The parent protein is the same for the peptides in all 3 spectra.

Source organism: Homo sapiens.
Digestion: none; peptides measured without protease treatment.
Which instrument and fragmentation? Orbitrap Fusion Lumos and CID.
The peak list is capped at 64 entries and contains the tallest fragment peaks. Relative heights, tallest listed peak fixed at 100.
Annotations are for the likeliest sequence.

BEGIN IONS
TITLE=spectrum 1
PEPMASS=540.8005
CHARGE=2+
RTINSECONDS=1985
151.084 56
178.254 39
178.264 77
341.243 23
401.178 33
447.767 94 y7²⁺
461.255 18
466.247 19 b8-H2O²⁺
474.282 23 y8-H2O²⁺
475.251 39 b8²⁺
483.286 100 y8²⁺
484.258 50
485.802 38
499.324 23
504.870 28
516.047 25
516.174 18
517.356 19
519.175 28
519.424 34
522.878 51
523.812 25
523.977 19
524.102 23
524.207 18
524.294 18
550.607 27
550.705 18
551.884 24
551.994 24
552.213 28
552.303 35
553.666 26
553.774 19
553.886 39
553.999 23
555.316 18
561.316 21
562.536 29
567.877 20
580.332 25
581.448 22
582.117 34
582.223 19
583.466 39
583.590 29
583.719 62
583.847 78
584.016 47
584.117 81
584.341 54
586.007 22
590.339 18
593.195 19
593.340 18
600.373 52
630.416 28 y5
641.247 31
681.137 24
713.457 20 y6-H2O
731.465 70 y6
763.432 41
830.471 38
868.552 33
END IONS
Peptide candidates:
1) DAYTKKELI (confidence 0.99)

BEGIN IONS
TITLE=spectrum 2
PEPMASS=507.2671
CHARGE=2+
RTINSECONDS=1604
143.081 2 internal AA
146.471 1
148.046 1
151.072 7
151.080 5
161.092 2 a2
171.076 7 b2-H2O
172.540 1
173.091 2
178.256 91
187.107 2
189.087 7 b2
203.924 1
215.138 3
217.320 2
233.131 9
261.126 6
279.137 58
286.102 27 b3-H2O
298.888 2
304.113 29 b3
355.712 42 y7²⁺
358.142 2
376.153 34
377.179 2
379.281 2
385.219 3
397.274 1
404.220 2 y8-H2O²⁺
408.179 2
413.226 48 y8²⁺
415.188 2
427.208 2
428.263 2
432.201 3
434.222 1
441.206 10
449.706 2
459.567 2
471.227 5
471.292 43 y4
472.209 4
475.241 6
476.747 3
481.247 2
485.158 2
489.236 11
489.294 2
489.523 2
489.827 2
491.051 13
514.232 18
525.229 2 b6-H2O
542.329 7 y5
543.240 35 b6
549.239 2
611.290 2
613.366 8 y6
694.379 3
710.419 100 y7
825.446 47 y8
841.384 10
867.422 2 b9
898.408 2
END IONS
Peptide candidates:
1) STDPAAPNLK (confidence 0.99)

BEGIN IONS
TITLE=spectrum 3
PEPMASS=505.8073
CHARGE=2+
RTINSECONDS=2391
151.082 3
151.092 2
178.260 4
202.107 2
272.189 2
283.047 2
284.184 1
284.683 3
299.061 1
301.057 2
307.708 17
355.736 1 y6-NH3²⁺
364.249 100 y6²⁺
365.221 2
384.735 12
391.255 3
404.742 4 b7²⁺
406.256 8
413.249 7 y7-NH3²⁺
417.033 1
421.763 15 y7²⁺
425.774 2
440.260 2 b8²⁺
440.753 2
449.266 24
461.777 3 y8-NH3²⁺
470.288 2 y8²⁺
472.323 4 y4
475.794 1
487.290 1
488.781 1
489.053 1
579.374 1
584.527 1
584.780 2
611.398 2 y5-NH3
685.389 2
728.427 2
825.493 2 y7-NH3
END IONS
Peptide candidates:
1) APDVRLRAL (confidence 0.99)

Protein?
Talin-1 (TLN1, Q9Y490).